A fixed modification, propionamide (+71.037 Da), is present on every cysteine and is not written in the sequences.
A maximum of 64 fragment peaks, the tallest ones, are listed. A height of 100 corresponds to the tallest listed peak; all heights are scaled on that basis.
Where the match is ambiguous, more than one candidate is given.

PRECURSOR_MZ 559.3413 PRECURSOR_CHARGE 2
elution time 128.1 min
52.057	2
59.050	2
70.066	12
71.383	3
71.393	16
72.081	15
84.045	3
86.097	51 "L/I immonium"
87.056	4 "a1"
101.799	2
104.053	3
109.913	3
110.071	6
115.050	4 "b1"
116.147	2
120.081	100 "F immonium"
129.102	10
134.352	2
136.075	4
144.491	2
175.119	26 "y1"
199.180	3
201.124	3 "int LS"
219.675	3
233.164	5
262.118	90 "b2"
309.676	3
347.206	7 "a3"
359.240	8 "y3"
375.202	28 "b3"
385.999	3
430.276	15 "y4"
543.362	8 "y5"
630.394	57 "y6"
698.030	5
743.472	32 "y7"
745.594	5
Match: (carb)-AFLLSLAALR
Reliability: good
Molecular formula: C52H88N14O13
Calculated monoisotopic mass: 1116.6655 Da
Mass error: +2.3 ppm
Share of listed intensity explained: 79%
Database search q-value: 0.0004
Source protein: 5'-3' exonuclease PLD3 (PLD3, Q8IV08)
Protein positions: 376-385

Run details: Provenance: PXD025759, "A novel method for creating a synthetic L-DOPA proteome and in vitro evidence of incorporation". Species: Homo sapiens. The sample: strain: SH-SY5Y; material: cell lysate tryptic digest (pooled, untreated cells); treatment: none (unconverted control digest); dose: none. The protease used was trypsin. Acquired on Q Exactive.